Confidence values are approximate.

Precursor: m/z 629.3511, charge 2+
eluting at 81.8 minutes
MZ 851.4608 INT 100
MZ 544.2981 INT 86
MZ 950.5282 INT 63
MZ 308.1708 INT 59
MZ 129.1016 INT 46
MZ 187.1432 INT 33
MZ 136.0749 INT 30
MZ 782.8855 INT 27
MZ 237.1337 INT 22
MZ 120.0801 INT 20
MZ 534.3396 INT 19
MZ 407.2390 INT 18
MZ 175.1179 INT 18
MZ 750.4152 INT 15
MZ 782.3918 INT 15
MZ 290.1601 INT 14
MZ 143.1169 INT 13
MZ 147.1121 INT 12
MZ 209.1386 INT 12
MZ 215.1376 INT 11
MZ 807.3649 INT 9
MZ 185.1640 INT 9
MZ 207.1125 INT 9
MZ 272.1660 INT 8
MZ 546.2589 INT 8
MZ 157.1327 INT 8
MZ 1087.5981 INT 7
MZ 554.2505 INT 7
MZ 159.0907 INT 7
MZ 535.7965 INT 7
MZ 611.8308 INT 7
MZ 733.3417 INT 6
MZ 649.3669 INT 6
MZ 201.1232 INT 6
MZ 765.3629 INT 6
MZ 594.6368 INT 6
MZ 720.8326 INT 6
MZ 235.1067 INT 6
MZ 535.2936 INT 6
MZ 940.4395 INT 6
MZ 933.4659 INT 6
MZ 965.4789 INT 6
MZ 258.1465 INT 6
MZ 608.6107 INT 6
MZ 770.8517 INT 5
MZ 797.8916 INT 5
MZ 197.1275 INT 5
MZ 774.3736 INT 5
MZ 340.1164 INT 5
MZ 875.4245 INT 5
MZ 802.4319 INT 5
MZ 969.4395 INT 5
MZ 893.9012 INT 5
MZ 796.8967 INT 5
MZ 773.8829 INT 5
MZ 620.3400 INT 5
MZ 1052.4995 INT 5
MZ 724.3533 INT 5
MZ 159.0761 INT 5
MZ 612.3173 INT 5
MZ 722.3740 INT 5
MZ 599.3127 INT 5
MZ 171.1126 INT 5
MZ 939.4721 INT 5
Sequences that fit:
1) AVHVTTDFLVR (confidence 99%)
Modifications: none | Chemical formula: C57H92N16O16 | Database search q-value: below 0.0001 | Protein: SDR family oxidoreductase (WMQ36_17300, A0ABV1D8M0) | Protein positions: 244-254 | Organism: Enterocloster hominis | Residues the ladder does not order: A1-V2, F8-V10
Interpreted peaks:
175.1179	y1
534.3396	y4
649.3669	y5
750.4152	y6
851.4608	y7
950.5282	y8
1087.5981	y9
544.2981	y9²⁺
171.1126	b2
308.1708	b3
407.2390	b4
535.2936	y9-H2O²⁺
290.1601	b3-H2O
143.1169	a2
620.3400	precursor-H2O²⁺
201.1232	VT internal
209.1386	VH-CO internal
237.1337	VH internal
120.0801	F immonium
535.7965	y9-H2O²⁺ iso1

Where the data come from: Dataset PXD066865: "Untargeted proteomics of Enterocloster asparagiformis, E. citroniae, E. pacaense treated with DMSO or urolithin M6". Sample details: material: cell lysate; treatment: vehicle (DMSO); time: 4 h. Peptides were produced with trypsin as the protease. For these measurements the instrument was Orbitrap Fusion.